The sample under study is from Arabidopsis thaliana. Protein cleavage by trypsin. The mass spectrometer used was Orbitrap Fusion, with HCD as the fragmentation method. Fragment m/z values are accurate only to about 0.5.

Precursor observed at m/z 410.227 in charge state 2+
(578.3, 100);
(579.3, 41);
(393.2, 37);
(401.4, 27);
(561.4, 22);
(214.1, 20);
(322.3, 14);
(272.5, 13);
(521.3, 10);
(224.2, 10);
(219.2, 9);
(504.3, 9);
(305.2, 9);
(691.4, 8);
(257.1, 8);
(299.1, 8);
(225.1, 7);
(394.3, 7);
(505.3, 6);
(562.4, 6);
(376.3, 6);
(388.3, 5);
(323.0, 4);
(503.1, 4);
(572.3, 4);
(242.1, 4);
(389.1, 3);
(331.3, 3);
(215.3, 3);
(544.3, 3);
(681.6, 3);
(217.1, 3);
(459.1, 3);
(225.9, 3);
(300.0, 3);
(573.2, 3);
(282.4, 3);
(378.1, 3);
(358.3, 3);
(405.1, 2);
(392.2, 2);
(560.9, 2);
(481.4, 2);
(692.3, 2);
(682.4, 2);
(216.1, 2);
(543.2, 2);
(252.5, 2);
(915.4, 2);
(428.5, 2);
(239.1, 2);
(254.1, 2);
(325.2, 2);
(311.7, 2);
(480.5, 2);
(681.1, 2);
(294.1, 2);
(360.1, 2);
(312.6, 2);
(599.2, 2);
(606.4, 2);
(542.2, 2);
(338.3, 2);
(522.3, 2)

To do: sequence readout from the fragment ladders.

Neutral mass 818.439 Da (precursor m/z 410.227, 2+).

y series from the C-terminal end, starting value H2O + H+ (19.018):
y2 322.3: +303.3 = a gap, perhaps F + R, or M(+15.99) + R
y3 393.2: +70.9 = A
y4 521.3: +128.1 = K/Q
y5 578.3: +57.0 = G
y6 691.4: +113.1 = L/I
Last y -> MH+ (whole peptide): 128.0 = K/Q

Sequence with mass gaps: (K/Q)LG(K/Q)A(303.3 Da). L = Leu or Ile.

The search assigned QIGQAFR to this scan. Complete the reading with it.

FR weighs 303.170, for the gap of 303.3.
Total: 818.440 Da calculated, 818.439 Da from the precursor.

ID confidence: 0.99
Ions assigned: a2 at 214.1, b2-H2O at 224.2, b2 at 242.1, y2-NH3 at 305.2, y2 at 322.3, y3-NH3 at 376.3, y3 at 393.2, y3 13C at 394.3, parent-H2O 2+ at 401.4, y4-NH3 at 504.3, y4 at 521.3, y4 13C at 522.3, y5-NH3 at 561.4, y5-NH3 13C at 562.4, y5 at 578.3, y5 13C at 579.3, y6 at 691.4, y6 13C at 692.3